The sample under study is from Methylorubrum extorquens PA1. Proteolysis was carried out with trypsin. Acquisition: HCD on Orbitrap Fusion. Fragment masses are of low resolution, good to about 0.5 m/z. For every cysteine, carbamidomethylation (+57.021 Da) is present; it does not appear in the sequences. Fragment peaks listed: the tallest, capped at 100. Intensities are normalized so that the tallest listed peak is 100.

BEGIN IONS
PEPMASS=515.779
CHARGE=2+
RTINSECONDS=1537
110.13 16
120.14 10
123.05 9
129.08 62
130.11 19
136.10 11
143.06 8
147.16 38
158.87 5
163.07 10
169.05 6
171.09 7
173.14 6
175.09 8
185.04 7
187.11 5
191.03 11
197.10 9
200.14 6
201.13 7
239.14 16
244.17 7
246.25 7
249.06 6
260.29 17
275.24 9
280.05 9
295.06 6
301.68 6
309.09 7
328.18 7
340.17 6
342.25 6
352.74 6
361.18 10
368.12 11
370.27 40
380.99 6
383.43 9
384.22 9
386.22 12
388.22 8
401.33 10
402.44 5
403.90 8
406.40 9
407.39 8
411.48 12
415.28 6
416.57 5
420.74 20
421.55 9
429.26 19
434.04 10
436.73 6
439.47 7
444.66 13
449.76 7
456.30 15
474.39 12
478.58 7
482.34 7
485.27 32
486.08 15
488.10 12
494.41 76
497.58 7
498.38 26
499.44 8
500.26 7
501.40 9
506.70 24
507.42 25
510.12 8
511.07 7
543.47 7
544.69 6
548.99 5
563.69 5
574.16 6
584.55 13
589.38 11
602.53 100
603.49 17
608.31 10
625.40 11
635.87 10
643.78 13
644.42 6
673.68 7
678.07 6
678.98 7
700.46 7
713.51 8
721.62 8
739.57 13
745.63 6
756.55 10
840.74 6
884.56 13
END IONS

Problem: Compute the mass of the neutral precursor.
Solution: The calculation (m/z − 1.00728) × 2 returns 1029.543 Da.

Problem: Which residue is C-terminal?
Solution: Lysine, symbol K.

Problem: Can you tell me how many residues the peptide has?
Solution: Length: 8 residues.

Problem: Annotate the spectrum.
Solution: y1 147.16 | y2 275.24 | y3 406.40 | y5 602.53 | y6 739.57 | y6^2 370.27 | b1 191.03 | b3 429.26 | b5 625.40 | b6 756.55 | b7 884.56 | a3 401.33 | a4 498.38 | imm. H 110.13 | imm. F 120.14 | y5 isotope 603.49

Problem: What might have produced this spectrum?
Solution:
* (carb)-FTHPVMKK, probability 0.85

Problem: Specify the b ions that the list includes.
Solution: b1, b3, b5, b6 and b7.